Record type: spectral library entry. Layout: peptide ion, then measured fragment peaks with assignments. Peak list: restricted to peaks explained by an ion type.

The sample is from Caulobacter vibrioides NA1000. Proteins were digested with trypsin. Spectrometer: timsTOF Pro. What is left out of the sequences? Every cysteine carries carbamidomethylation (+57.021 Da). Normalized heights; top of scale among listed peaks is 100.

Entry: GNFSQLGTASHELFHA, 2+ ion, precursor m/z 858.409
319.138,5 (b3)
374.182,3 (y3)
388.165,2 (b4-H2O)
406.171,5 (b4)
487.263,1 (y4)
516.216,5 (b5-H2O)
517.197,5 (b5-NH3)
534.231,4 (b5)
598.296,2 (y5-H2O)
616.308,3 (y5)
629.306,1 (b6-H2O)
630.284,4 (b6-NH3)
647.317,7 (b6)
655.830,1 (y12 2+)
699.339,3 (y13 2+)
753.371,3 (y6)
764.367,2 (y14-NH3 2+)
772.875,2 (y14 2+)
773.376,3 (y14 2+ M+1)
787.366,1 (b8-H2O)
911.434,7 (y8)
1012.482,4 (y9)
1069.501,20 (y10)
1182.591,7 (y11)
1310.642,2 (y12)
1397.668,5 (y13)
1626.765,8 (b15)
1715.811,100 (p)
Match confidence: near certain

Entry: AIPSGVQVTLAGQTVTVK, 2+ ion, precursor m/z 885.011
246.181,1 (y2)
282.177,1 (b3)
347.228,3 (y3)
426.239,2 (b5)
469.237,3 (internal PSGVQ)
525.299,5 (b6)
568.311,7 (internal PSGVQV)
653.357,4 (b7)
732.425,10 (y7)
752.432,12 (b8)
792.952,52 (y16 2+)
803.458,7 (y8)
853.477,6 (b9)
916.559,2 (y9)
1017.595,14 (y10)
1116.659,5 (y11)
1244.733,4 (y12)
1566.886,9 (y16-H2O)
1584.894,100 (y16)
1769.015,13 (p)
Match confidence: near certain

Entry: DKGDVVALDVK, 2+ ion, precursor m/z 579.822
246.179,26 (y2)
301.148,23 (b3)
361.207,15 (y3)
416.179,37 (b4)
497.232,14 (b5-H2O)
515.241,10 (b5)
545.333,50 (y5)
586.318,12 (a6)
614.310,16 (b6)
644.395,52 (y6)
798.432,20 (b8)
915.513,100 (y9)
Match confidence: near certain

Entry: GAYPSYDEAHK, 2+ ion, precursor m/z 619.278
284.170,5 (y2)
292.130,3 (b3)
348.153,1 (internal YPS)
463.184,3 (internal PSYD)
466.244,2 (y4-H2O)
484.256,3 (y4)
546.241,1 (y9-H2O 2+)
581.269,1 (y5-H2O)
599.278,3 (y5)
663.262,5 (internal PSYDEA)
744.329,2 (y6-H2O)
762.341,14 (y6)
831.367,2 (y7-H2O)
849.380,17 (y7)
928.412,2 (y8-H2O)
946.425,100 (y8)
1109.489,17 (y9)
Match confidence: near certain